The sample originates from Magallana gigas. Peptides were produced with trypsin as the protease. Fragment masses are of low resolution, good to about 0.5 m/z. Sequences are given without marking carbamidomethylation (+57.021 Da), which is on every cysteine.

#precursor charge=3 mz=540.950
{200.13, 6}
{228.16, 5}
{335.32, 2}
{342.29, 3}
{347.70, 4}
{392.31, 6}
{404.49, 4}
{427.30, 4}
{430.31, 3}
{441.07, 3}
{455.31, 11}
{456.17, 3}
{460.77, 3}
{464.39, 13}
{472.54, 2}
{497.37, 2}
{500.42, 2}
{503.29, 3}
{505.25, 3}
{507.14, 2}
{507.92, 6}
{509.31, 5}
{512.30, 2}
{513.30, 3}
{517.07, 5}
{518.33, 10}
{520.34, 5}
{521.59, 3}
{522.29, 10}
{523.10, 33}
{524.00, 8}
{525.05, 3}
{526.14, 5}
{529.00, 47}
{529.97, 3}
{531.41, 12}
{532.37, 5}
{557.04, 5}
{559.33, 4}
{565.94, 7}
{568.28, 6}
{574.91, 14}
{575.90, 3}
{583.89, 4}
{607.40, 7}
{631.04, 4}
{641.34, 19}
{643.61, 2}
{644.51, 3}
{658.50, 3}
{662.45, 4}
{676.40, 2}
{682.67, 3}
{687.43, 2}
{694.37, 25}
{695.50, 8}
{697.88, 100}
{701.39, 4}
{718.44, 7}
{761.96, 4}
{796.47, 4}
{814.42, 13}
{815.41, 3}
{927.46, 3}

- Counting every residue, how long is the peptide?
  15 residues.

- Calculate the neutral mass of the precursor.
  Using (m/z − 1.00728) × 3, the mass is 1619.828 Da.

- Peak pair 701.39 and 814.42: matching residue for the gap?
  The observed gap, 113.03, agrees with the residue mass of leucine or isoleucine (L/I), 113.08.

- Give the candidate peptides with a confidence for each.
  EETLLDLLSSQGSTK (prob. 0.99)

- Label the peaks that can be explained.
  694.37 y(7)
574.91 y(11)^2+
464.39 b(8)^2+
814.42 b(7)
455.31 b(4)-18 or b(8)-18^2+
518.33 y(10)^2+
695.50 y(7) iso1
607.40 y(6)
392.31 y(4)
520.34 y(5)
701.39 b(6)
796.47 b(7)-18
347.70 y(7)^2+
460.77 y(9)^2+
503.29 y(5)-17
815.41 b(7) iso1
687.43 b(13)^2+
335.32 y(3)

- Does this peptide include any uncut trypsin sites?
  There are none.

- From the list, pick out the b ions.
  b6, b7, b8 and b13.

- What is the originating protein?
  Ubiquitin carboxyl-terminal hydrolase 7 (A0A8W8IXV9), residues 1006 to 1020; it is shared, with other genes numbering 5.